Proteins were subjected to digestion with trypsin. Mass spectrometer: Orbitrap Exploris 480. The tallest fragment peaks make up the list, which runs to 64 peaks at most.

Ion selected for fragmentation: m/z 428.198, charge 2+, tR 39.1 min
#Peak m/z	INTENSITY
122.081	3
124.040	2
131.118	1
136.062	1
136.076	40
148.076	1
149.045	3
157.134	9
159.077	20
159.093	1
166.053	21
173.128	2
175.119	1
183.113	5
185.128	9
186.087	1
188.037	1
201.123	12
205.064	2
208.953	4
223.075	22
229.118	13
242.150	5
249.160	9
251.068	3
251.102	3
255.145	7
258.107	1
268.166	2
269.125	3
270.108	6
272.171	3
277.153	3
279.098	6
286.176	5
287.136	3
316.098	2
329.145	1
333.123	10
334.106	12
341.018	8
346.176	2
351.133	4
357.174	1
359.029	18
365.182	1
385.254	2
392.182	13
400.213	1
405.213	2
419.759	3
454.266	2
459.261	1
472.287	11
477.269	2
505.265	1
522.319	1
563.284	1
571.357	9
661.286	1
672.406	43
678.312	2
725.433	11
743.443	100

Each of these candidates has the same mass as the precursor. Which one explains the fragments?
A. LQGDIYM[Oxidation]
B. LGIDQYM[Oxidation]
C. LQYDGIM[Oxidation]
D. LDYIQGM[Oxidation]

Final answer: D, LDYIQGM[Oxidation]. Matched b and y ions stand at 2 for A, 1 for B, 3 for C and 6 for D.

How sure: 99%
Fragment matches:
| m/z | ion |
|---|---|
| 136.076 | imm. Y |
| 159.077 | y2-64 |
| 166.053 | y1 |
| 201.123 | a2 |
| 205.064 | y2-18 |
| 223.075 | y2 |
| 229.118 | b2 |
| 287.136 | y3-64 |
| 333.123 | y3-18 |
| 334.106 | y3-17 |
| 351.133 | y3 |
| 392.182 | b3 |
| 405.213 | internal YIQ |
| 477.269 | a4 |
| 505.265 | b4 |
| 563.284 | y5-64 |
| 678.312 | y6-64 |